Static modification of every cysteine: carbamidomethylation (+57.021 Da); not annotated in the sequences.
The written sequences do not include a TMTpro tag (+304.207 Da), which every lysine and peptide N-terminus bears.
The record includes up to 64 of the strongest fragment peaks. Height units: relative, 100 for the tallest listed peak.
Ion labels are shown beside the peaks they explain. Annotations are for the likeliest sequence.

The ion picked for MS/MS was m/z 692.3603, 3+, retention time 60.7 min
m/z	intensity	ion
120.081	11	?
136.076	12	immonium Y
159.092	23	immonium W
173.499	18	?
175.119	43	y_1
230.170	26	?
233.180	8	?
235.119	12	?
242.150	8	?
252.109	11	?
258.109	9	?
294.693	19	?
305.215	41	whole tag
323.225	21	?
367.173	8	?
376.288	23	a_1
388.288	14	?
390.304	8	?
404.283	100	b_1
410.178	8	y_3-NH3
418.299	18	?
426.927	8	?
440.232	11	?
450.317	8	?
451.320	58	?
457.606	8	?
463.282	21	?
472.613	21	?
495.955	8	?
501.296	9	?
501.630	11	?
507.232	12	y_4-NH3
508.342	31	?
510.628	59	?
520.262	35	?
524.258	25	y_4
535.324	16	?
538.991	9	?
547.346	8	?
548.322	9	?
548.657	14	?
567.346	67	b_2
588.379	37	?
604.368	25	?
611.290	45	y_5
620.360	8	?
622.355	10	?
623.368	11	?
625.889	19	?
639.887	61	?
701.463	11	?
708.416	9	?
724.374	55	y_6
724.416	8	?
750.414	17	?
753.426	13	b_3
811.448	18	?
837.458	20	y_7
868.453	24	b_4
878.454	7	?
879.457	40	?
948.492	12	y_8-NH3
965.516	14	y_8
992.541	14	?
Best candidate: VYWDNGAQIISPHDR
Assignment confidence: 99%
Chemical formula: C87[13C]7H140N24[15N]2O27 | Mass error: +1.6 ppm | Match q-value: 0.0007 | Species: Rattus norvegicus | Precursor neutral mass: 2074.059 Da | Order not shown by the fragments: N5-A7, P12-D14

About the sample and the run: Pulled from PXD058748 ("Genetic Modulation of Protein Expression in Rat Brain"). Species: Rattus norvegicus. Recorded for this sample: material: whole brain. The digest was prepared with trypsin. Instrument: Orbitrap Fusion, HCD.